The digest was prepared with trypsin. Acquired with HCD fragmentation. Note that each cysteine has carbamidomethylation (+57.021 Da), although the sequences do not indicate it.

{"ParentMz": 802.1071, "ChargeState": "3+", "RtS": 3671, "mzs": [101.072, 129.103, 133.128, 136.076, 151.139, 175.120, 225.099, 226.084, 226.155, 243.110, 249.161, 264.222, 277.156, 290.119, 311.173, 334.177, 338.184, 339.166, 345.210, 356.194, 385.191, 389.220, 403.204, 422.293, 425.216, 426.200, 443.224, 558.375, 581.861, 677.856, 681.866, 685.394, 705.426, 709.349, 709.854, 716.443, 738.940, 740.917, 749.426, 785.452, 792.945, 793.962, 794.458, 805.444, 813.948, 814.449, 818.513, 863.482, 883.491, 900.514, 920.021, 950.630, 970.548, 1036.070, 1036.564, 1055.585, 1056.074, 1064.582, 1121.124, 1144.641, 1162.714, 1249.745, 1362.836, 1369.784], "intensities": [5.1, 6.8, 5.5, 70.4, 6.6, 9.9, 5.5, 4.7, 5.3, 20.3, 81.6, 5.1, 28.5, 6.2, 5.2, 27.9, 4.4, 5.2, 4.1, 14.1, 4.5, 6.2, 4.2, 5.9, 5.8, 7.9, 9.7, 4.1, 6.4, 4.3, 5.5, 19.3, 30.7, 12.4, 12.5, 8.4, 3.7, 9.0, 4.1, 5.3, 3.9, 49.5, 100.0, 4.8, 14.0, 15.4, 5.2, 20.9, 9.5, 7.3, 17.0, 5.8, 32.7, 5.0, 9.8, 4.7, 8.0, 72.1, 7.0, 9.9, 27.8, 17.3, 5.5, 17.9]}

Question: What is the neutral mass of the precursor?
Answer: 2403.299 Da, which is the difference m/z − 1.00728 multiplied by 3.

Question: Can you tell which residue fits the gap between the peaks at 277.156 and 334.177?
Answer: The two peaks differ by 57.021; this matches glycine (G), residue mass 57.021.

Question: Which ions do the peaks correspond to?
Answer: 175.120 y1+ +R; 558.375 y5+; 716.443 y7+ +SA; 1144.641 y11+; 1369.784 y13+ +PK; 685.394 y13++; 749.426 y14++ +Q; 813.948 y15++ +E; 863.482 y16++ +V; 920.021 y17++ +L; 970.548 y18++ +T; 1036.070 y19++ +M; 1064.582 y20++ +G; 1121.124 y21++ +L; 277.156 b2+ +YL; 334.177 b3+ +G; 740.917 y14-NH3++; 1056.074 y20-NH3++; 249.161 a2+; 226.155 int(PK); 290.119 int(GMT); 403.204 int(LGMT); 101.072 imm Q; 136.076 imm Y; 814.449 y15++ M+1; 1036.564 y19++ M+1

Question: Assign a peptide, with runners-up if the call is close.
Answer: YLGMTLVEQPKGEELSAAAIKR
Posterior probability: 0.99

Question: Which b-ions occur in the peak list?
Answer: b2 and b3.